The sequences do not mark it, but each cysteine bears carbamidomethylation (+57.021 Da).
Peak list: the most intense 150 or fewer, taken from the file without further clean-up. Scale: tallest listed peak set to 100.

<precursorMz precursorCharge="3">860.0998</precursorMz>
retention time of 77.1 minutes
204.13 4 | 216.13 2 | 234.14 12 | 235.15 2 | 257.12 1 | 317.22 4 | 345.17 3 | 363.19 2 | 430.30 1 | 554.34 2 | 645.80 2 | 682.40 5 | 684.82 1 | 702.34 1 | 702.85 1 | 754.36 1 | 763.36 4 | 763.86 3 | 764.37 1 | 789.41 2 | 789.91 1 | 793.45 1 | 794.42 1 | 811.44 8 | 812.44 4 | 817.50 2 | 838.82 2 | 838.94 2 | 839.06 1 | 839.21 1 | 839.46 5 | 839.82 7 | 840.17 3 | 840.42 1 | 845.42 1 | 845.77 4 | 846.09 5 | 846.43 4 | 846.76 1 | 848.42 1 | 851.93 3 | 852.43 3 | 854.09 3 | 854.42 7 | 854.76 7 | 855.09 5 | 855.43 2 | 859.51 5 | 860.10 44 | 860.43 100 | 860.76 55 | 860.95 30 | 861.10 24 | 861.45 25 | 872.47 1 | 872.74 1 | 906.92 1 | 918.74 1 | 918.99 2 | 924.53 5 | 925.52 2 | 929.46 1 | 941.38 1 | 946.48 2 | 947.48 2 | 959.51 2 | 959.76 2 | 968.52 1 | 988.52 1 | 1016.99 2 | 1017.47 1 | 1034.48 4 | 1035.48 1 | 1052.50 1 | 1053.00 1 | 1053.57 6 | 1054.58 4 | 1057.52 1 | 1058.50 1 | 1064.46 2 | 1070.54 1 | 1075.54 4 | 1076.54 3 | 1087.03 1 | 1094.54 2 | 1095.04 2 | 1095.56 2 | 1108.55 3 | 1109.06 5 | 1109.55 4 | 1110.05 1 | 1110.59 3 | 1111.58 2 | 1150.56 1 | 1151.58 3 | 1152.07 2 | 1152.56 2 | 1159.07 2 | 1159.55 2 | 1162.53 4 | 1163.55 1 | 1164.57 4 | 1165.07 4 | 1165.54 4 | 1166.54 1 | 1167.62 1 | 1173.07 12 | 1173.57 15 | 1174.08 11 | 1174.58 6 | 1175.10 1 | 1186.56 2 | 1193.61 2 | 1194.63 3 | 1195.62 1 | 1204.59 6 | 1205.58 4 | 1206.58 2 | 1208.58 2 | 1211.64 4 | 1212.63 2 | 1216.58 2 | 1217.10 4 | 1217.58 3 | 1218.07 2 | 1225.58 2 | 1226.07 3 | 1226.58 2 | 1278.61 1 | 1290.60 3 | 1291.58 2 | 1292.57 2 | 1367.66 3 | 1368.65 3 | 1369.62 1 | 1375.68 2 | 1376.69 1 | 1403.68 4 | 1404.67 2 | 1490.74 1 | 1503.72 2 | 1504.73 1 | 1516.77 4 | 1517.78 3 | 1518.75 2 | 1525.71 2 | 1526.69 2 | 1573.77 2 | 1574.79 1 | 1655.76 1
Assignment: [Carbamyl]-LQRLQELEGTYEENERALESK 99%
Modifications: carbamylation on the N-terminus
Formula: C108H176N32O41
Precursor mass error: +4.1 ppm
Share of listed intensity explained: 52%
Backbone bonds with an ion: 13 of 20
Organism: Homo sapiens
Fragment ions: 216.13 y2-H2O, 234.14 y2, 235.15 y2 13C, 345.17 y3-H2O, 363.19 y3, 554.34 b4, 682.40 b5, 754.36 y13-H2O^2, 763.36 y13^2, 763.86 y13^2 13C, 764.37 y13^2 13C2, 794.42 b6-NH3, 811.44 b6, 812.44 b6 13C, 854.09 precursor-H2O^3, 854.42 precursor-NH3^3, 854.76 precursor-NH3^3 13C, 855.09 precursor-NH3^3 13C2, 855.43 precursor-NH3^3 13C3, 860.10 precursor^3, 860.43 precursor^3 13C, 924.53 b7, 925.52 b7 13C, 929.46 y8-NH3, 946.48 y8, 1053.57 b8, 1054.58 b8 13C, 1057.52 y9-H2O, 1058.50 y9-NH3, 1075.54 y9, 1076.54 y9 13C, 1108.55 b18^2, 1109.06 b18^2 13C, 1110.59 b9, 1164.57 b19-NH3^2, 1165.07 b19-NH3^2 13C, 1173.07 b19^2, 1173.57 b19^2 13C, 1174.08 b19^2 13C2, 1174.58 b19^2 13C3, 1186.56 y10-H2O, 1193.61 b10-H2O, 1194.63 b10-NH3, 1204.59 y10, 1205.58 y10 13C, 1206.58 y10 13C2, 1211.64 b10, 1216.58 b20^2, 1367.66 y11, 1368.65 y11 13C, 1503.72 b12, 1504.73 b12 13C, 1525.71 y13

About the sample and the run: Taxonomy: Homo sapiens. Recorded for this sample: strain: U2OS; treatment: untreated; time: 0 h; extract: His10-SUMO-2 conjugate purification (denaturing). Protein digestion was performed with trypsin. The technique used to fragment the peptides was HCD.